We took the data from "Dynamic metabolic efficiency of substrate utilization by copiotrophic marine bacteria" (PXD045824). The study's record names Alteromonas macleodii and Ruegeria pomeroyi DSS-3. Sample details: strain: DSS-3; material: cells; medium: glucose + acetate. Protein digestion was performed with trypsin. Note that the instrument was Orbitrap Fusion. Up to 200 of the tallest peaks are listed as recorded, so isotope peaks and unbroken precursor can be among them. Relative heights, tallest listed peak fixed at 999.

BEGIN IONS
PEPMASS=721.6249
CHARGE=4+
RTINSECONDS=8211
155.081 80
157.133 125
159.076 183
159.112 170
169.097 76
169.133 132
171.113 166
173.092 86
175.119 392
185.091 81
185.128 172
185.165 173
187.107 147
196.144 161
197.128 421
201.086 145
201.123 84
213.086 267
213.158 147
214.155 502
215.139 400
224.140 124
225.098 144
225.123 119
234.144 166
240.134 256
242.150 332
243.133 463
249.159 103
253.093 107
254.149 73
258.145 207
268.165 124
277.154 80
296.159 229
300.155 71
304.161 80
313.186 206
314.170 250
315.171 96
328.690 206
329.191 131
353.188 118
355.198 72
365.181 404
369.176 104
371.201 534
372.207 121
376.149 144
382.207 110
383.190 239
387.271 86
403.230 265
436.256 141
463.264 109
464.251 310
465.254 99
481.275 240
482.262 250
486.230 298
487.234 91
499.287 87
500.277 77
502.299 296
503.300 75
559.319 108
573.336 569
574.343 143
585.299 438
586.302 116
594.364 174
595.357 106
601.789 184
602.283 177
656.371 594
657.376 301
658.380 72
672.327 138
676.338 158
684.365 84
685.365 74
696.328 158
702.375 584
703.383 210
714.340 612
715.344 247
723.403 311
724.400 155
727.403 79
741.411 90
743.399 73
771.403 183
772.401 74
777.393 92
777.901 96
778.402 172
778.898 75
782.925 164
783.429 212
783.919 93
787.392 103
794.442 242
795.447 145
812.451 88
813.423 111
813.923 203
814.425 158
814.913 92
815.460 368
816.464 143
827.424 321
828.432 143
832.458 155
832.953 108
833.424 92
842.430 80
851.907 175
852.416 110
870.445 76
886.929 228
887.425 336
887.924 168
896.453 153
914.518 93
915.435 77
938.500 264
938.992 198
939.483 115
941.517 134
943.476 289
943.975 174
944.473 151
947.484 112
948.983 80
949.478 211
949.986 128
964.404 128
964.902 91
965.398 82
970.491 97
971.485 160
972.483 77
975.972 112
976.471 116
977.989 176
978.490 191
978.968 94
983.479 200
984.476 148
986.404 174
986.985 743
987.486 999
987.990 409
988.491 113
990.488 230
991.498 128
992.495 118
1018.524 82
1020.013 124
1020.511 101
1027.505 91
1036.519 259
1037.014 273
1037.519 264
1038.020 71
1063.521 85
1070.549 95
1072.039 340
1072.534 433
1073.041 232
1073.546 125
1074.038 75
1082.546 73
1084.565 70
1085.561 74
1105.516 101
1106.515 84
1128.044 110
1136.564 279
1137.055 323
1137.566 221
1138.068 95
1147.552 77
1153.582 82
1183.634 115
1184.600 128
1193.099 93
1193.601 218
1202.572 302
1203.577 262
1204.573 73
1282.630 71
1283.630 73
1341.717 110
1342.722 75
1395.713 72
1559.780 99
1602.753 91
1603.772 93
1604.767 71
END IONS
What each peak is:
| m/z | ion |
|---|---|
| 157.133 | internal LA-CO |
| 159.076 | internal AS |
| 159.112 | internal SV-CO |
| 169.097 | internal SV-H2O |
| 169.133 | internal VP-CO |
| 171.113 | internal AV |
| 173.092 | internal EA-CO |
| 185.091 | internal PD-CO |
| 185.128 | internal LA |
| 185.165 | internal VL-CO |
| 187.107 | internal SV |
| 197.128 | internal VP |
| 201.086 | internal EA |
| 201.123 | internal SL |
| 213.086 | internal PD |
| 213.158 | internal VL |
| 214.155 | a2 |
| 215.139 | internal LE-CO |
| 224.140 | b2-H2O |
| 225.098 | internal HS |
| 225.123 | b2-NH3 |
| 234.144 | y2 |
| 240.134 | internal ASV-H2O |
| 242.150 | b2 |
| 243.133 | internal LE |
| 249.159 | internal YL-CO |
| 253.093 | internal DH |
| 258.145 | internal ASV |
| 277.154 | internal YL |
| 296.159 | b3-NH3 |
| 300.155 | internal EAV |
| 313.186 | b3 |
| 314.170 | internal LEA |
| 315.171 | internal LEA 13C |
| 353.188 | y3-H2O |
| 369.176 | y9 3+ |
| 371.201 | y3 |
| 372.207 | y3 13C |
| 376.149 | internal PDY |
| 382.207 | b4-H2O |
| 383.190 | b4-NH3 |
| 481.275 | b5-H2O |
| 482.262 | b5-NH3 |
| 486.230 | y4 |
| 487.234 | y4 13C |
| 499.287 | b5 |
| 585.299 | y5 |
| 586.302 | y5 13C |
| 594.364 | b6-H2O |
| 601.789 | y10 2+ |
| 696.328 | y6-H2O |
| 714.340 | y6 |
| 715.344 | y6 13C |
| 723.403 | b7-H2O |
| 724.400 | b7-H2O 13C |
| 741.411 | b7 |
| 782.925 | b15-H2O 2+ |
| 783.429 | b15-H2O 2+ 13C |
| 794.442 | b8-H2O |
| 795.447 | b8-H2O 13C |
| 812.451 | b8 |
| 827.424 | y7 |
| 828.432 | y7 13C |
| 832.458 | b16-H2O 2+ |
| 832.953 | b16-H2O 2+ 13C |
| 886.929 | y15 2+ |
| 887.425 | y15 2+ 13C |
| 887.924 | y15 2+ 13C2 |
| 938.500 | b18-H2O 2+ |
| 943.476 | y16 2+ |
| 943.975 | y16 2+ 13C |
| 944.473 | y16 2+ 13C2 |
| 977.989 | y17-H2O 2+ |
| 978.490 | y17-H2O 2+ 13C |
| 986.985 | y17 2+ |
| 987.486 | y17 2+ 13C |
| 987.990 | y17 2+ 13C2 |
| 988.491 | y17 2+ 13C3 |
| 990.488 | y8 |
| 991.498 | y8 13C |
| 992.495 | y8 13C2 |
| 1020.013 | b19-H2O 2+ |
| 1020.511 | b19-H2O 2+ 13C |
| 1027.505 | y18-H2O 2+ |
| 1036.519 | y18 2+ |
| 1037.014 | y18 2+ 13C |
| 1037.519 | y18 2+ 13C2 |
| 1038.020 | y18 2+ 13C3 |
| 1063.521 | y19-NH3 2+ |
| 1072.039 | y19 2+ |
| 1072.534 | y19 2+ 13C |
| 1073.041 | y19 2+ 13C2 |
| 1073.546 | y19 2+ 13C3 |
| 1085.561 | b20 2+ |
| 1105.516 | y9 |
| 1106.515 | y9 13C |
| 1128.044 | y20-NH3 2+ |
| 1136.564 | y20 2+ |
| 1193.099 | y21 2+ |
| 1193.601 | y21 2+ 13C |
| 1202.572 | y10 |
| 1203.577 | y10 13C |
| 1204.573 | y10 13C2 |
| 1283.630 | y11-H2O |
Best hit: QLASVLEAVSLAERDVPDYLEVDHSK
Match confidence: 99%
Next best: none in contention
Modified residues: none | Chemical formula: C126H203N33O44 | Precursor mass error: +1.5 ppm | From protein: Small ribosomal subunit protein uS4 (rpsD, Q5LNM2) | Protein positions: 149-174 | Organism: Ruegeria pomeroyi